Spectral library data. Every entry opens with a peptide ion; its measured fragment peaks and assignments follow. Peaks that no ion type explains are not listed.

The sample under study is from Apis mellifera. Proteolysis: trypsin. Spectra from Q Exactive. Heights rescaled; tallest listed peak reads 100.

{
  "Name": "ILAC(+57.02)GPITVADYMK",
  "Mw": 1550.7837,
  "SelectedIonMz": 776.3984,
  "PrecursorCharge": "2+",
  "peak_list": [[129.102, 100, "y1-H2O"], [130.086, 17, "y1-NH3"], [136.075, 18, "imm Y"], [147.113, 58, "y1"], [199.181, 59, "a2"], [227.175, 51, "b2"], [298.215, 19, "b3"], [556.240, 26, "y4"], [726.344, 25, "y6"], [827.393, 28, "y7"], [1094.561, 46, "y10"]]
}
Confidence: confident